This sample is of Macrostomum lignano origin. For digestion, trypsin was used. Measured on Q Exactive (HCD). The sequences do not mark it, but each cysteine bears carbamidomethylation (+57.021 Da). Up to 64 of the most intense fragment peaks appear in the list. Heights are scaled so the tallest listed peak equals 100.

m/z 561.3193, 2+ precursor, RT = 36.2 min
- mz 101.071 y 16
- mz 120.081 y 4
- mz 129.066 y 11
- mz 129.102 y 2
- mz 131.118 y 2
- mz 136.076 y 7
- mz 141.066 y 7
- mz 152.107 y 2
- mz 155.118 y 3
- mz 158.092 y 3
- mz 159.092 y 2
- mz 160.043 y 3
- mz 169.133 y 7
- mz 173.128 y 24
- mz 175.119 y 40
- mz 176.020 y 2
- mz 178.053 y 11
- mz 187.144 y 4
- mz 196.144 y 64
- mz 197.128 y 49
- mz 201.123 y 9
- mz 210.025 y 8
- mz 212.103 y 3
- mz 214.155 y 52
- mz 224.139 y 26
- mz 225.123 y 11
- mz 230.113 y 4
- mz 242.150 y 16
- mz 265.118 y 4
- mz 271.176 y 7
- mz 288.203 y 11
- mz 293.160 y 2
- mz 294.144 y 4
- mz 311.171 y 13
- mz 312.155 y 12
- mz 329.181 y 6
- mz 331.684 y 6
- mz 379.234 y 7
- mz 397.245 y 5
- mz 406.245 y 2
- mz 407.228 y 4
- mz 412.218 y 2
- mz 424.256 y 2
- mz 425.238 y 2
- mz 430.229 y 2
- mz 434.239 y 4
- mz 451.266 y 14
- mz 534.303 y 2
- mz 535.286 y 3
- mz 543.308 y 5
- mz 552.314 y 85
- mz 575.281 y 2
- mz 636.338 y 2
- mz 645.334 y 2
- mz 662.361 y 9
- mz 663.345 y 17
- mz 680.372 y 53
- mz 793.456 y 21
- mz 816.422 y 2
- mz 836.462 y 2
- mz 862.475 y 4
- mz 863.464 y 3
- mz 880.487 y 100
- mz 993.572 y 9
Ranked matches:
* QLSLQTYIR (firm)
Precursor error: -0.0 ppm
Explained intensity: 73%
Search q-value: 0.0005
Order taken from the database: none
Labelled peaks: a1 at 101.071, imm. Y at 136.076, y1-17 at 158.092, int LS-28 at 173.128, y1 at 175.119, int LS at 201.123, int QT-18 at 212.103, a2 at 214.155, b2-18 at 224.139, b2-17 at 225.123, int QT at 230.113, b2 at 242.150, int TY at 265.118, y2-17 at 271.176, y2 at 288.203, b3-18 at 311.171, b3-17 at 312.155, b3 at 329.181, y5-18(2+) at 331.684, b4-18 at 424.256, b4-17 at 425.238, int SLQT at 430.229, y3-17 at 434.239, y3 at 451.266, y4-18 at 534.303, y4-17 at 535.286, y4 at 552.314, y5-18 at 662.361, y5-17 at 663.345, y5 at 680.372, y6 at 793.456, b7-18 at 816.422, y7-18 at 862.475, y7-17 at 863.464, y7 at 880.487, y8 at 993.572